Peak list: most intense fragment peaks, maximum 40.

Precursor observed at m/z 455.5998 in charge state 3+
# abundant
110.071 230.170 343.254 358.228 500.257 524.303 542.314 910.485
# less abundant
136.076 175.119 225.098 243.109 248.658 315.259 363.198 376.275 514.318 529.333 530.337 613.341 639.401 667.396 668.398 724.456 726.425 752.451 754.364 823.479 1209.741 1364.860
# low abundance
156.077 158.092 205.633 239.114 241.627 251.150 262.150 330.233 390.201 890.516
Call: (+229.16)-QPSPLLHTSR
Estimated probability: 0.99
Modified residues: a TMT 6/10/11-plex tag on the N-terminus
Chemical formula: C57[13C]4H102N17[15N]O17
Monoisotopic mass: 1363.7775 Da
Share of listed intensity explained: 67%
Bond coverage: 8 of 9
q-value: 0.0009
Source protein: Microtubule-associated serine/threonine-protein kinase 4 (MAST4, O15021)
Species: Homo sapiens
Neutral mass: 1363.778 Da
Residues the ladder does not order: P2-S3
Peak annotations: 110.071 (immonium H), 158.092 (y1-NH3), 175.119 (y1), 230.170 (intact tag), 239.114 (int(HT)), 241.627 (y4-H2O^2+), 251.150 (int(LH)), 262.150 (y2), 330.233 (a1), 358.228 (b1), 363.198 (y3), 500.257 (y4), 514.318 (a3), 524.303 (b3-H2O), 542.314 (b3), 613.341 (y5), 724.456 (a5), 726.425 (y6), 752.451 (b5), 823.479 (y7)

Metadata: The sample under study is from Homo sapiens. Sample conditions: material: esophageal biopsy; multiplexed: Barrett's esophagus, paired adjacent normal and non-Barrett's control biopsies. Proteolysis was carried out with trypsin. MS instrument: Q Exactive HF-X. Fragments with a clear isotope pattern were recalculated as singly charged ions.